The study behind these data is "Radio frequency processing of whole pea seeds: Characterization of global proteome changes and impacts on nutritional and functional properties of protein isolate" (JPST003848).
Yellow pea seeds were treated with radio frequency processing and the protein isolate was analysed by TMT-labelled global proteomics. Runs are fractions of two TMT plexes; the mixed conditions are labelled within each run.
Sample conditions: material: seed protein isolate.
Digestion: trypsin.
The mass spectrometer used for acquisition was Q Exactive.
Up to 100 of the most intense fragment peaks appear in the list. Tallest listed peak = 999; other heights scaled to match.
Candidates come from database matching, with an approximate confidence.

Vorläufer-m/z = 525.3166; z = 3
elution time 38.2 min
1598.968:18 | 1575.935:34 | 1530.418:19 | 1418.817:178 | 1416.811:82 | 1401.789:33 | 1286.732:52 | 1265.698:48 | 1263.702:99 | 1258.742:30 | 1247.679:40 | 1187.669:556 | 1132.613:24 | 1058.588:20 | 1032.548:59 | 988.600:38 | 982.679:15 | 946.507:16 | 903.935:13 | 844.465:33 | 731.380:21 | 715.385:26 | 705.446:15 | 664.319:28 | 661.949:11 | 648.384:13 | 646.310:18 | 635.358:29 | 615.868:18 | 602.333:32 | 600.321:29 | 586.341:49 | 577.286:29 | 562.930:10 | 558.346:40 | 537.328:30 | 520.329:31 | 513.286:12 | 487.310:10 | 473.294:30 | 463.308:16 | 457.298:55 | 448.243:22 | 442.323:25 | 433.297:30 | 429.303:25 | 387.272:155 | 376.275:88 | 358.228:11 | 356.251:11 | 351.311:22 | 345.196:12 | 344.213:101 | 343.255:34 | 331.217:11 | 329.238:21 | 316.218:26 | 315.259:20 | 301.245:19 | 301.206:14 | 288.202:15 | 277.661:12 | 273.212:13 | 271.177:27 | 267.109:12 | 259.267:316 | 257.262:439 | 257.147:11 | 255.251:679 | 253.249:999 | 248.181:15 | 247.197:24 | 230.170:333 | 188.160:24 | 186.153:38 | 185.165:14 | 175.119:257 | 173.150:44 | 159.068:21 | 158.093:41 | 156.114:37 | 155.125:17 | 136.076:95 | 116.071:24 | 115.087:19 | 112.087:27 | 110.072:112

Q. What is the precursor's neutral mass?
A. Computed: 1572.928 Da. Method: (m/z − 1.00728) × 3.

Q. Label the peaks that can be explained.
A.
175.119  y1 +R
288.202  y2 +I
387.272  y3 +V
988.600  y6 +EK[TMT6plex]D
615.868  y8²⁺ +LE
344.213  b1 +[TMT6plex]-N
457.298  b2 +L
586.341  b3 +E
715.385  b4 +E
1187.669  b6 +K[TMT6plex]D
1286.732  b7 +V
158.093  y1-NH3
271.177  y2-NH3
635.358  b7-NH3²⁺
316.218  a1
429.303  a2
558.346  a3
1258.742  a7
602.333  EK[TMT6plex]D internal
731.380  EEK[TMT6plex]D internal
112.087  imm(R-NH3)
230.170  intact tag

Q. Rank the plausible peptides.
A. [TMT6plex]-NLEEK[TMT6plex]DVIR
Confidence in the match: confident, 99%